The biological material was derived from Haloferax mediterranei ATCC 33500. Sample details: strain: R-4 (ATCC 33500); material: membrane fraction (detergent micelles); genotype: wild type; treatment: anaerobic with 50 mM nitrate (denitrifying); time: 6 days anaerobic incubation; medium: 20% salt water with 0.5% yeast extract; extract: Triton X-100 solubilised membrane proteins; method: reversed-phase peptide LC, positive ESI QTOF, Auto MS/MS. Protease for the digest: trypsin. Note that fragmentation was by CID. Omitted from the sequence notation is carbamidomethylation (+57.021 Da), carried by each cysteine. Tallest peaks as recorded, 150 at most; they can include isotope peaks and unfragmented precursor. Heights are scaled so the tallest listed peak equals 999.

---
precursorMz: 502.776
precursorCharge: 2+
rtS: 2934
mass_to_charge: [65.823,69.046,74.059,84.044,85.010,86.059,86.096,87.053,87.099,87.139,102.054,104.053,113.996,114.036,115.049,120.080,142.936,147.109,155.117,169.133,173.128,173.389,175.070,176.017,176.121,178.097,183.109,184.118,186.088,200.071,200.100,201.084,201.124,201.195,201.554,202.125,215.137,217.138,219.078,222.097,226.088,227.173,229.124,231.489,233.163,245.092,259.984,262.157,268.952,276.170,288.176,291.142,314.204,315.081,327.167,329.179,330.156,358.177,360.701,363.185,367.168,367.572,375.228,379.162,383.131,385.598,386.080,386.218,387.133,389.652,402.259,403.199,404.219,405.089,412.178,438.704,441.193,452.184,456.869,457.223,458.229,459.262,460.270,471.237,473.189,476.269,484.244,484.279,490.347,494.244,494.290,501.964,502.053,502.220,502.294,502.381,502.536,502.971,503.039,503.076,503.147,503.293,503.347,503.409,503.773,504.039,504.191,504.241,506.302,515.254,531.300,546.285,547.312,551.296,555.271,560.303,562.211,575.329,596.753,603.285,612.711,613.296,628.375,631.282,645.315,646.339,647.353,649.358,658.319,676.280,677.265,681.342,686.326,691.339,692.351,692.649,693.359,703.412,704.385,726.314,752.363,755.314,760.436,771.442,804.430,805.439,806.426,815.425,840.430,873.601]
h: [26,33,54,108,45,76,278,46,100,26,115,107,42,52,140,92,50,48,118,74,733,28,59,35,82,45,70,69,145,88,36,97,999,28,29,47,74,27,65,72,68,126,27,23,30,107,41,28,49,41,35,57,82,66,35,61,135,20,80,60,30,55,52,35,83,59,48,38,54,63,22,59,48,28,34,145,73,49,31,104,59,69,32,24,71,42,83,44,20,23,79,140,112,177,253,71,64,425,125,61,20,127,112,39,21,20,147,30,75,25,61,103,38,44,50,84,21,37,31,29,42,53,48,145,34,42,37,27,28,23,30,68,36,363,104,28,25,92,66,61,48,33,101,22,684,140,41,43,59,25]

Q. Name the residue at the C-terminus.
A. Lysine, symbol K.

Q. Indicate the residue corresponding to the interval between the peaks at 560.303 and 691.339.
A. It works out to 131.036, which fits methionine (M) (residue mass 131.040).

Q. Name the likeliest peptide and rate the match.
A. SLLMNAEVK - strong

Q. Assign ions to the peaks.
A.
201.124  b2
173.128  a2
804.430  y7
691.339  y6
86.096  L/I immonium
805.439  y7 isotope
102.054  E immonium
84.044  E-18 immonium
104.053  M immonium
560.303  y5
314.204  b3
459.262  y8^2+
840.430  b8-18
613.296  b6-17
375.228  y3
202.125  b2 isotope

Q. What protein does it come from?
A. Sialidase-1 (HFX_2800, I3R8B4), residues 391 to 399; it is shared, with other genes numbering 1.

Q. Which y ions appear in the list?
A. y3, y5, y6, y7 and y8.